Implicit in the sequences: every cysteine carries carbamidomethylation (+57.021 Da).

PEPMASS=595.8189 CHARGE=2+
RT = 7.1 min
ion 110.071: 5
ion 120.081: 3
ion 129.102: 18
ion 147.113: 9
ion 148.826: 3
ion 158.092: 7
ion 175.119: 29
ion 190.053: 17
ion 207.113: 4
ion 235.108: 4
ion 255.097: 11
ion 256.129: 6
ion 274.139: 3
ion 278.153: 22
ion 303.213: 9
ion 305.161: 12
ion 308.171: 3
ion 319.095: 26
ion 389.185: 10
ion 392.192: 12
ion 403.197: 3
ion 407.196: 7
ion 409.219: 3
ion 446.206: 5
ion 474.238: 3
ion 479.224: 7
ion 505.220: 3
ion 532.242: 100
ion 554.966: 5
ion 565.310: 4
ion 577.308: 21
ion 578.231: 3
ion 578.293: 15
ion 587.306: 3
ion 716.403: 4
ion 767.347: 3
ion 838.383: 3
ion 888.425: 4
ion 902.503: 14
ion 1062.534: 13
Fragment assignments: y1 +R (175.119), y2 +K (303.213), y6 (716.403), y8 +SV (902.503), y9 +C (1062.534), b8 (888.425), y1-NH3 (158.092), p-NH3²⁺ (587.306)
Candidates, best first:
#1 KCSVNLAN(+0.98)KR 0.80
#2 KCSVN(+0.98)LANKR 0.15
These differ only in where the modification sits.
Measured neutral mass: 1189.623 Da

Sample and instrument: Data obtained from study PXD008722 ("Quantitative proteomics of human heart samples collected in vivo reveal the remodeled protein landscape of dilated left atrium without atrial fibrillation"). Organism of origin: Homo sapiens. Sample conditions: material: right atrium biopsy; clinical group: mitral valve regurgitation; fraction: 10. Digest: trypsin. The spectra come from Q Exactive, and fragmentation was by HCD.